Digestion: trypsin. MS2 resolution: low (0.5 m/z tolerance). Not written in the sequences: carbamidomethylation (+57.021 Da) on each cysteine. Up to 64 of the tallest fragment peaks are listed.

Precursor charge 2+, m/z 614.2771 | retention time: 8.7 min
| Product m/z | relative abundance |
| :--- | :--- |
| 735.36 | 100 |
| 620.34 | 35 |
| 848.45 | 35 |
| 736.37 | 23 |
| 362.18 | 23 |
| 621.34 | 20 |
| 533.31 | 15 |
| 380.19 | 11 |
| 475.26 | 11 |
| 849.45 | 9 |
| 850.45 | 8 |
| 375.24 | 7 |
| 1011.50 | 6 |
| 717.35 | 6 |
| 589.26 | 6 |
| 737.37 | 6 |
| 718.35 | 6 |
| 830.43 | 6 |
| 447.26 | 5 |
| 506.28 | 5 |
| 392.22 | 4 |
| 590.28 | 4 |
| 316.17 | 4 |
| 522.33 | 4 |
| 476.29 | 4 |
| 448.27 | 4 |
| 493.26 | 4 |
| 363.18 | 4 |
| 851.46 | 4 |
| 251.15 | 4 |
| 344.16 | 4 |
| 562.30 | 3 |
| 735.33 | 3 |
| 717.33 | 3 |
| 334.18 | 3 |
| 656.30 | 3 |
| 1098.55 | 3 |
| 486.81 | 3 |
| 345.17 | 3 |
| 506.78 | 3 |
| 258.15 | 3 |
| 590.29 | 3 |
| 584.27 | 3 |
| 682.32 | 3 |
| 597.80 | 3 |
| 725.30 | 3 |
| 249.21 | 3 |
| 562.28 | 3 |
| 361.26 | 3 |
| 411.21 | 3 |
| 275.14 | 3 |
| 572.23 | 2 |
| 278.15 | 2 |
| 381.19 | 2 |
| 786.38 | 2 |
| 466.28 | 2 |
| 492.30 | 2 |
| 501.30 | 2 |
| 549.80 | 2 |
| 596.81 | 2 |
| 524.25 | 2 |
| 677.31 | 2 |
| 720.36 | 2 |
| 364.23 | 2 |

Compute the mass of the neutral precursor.
Result 1226.540 Da; calc: (m/z − 1.00728) × 2.

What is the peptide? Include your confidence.
ESYLDSGTNNK
Probability: 99%

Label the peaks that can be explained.
y7 at 735.36, y6 at 620.34, y8 at 848.45, y7 M+1 at 736.37, b3-H2O at 362.18, y5 at 533.31, b3 at 380.19, b4-H2O at 475.26, y8 M+1 at 849.45, y3 at 375.24, y9 at 1011.50, y7-H2O at 717.35, y8-H2O at 830.43, y9^2 at 506.28, b4 at 493.26, y10 at 1098.55, b3 M+1 at 381.19, y10^2 at 549.80, b6-H2O at 677.31

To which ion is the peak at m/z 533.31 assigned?
m/z 533.31: y5, the last 5 residues (GTNNK), charge 1+.

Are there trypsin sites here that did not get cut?
None present.